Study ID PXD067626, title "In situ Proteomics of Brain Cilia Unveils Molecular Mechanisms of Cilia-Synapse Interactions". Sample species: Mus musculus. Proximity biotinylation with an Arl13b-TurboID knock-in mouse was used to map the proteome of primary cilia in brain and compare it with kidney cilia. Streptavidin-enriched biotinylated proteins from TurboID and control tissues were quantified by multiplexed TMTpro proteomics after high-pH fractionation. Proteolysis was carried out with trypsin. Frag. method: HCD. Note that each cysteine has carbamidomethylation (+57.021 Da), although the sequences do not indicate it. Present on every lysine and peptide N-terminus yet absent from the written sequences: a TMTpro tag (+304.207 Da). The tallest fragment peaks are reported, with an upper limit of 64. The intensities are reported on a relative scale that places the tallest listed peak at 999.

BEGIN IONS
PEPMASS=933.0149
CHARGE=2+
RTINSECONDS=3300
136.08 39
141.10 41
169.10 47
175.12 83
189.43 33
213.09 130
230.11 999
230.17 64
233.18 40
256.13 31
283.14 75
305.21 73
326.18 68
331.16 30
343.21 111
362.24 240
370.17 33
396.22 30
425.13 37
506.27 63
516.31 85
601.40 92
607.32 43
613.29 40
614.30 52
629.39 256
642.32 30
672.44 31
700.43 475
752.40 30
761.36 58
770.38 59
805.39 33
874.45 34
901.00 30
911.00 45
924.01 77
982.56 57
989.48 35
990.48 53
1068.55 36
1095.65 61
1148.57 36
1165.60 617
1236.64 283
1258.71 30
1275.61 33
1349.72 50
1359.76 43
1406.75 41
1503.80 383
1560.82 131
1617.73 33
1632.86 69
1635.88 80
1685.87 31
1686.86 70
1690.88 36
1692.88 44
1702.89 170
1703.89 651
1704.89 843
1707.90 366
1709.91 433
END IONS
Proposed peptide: GPGLAPGQIYTYPAR (prob. 50%); alternatively GPGLAPGQLYTYPAR (prob. 50%)
Observed mass: 1864.015 Da
Peak annotations for the first candidate:
m/z 136.08: immonium Y
m/z 175.12: y1
m/z 283.14: internal-PGQ
m/z 305.21: whole tag
m/z 326.18: y3-NH3
m/z 343.21: y3
m/z 362.24: b1
m/z 396.22: internal-PGQI
m/z 506.27: y4
m/z 516.31: b3
m/z 601.40: a4
m/z 607.32: y5
m/z 629.39: b4
m/z 672.44: a5
m/z 700.43: b5
m/z 752.40: y14++
m/z 770.38: y6
m/z 924.01: precursor-H2O++
m/z 982.56: b8
m/z 1068.55: y9
m/z 1095.65: b9
m/z 1148.57: y10-NH3
m/z 1165.60: y10
m/z 1236.64: y11
m/z 1258.71: b10
m/z 1349.72: y12
m/z 1359.76: b11
m/z 1406.75: y13
m/z 1503.80: y14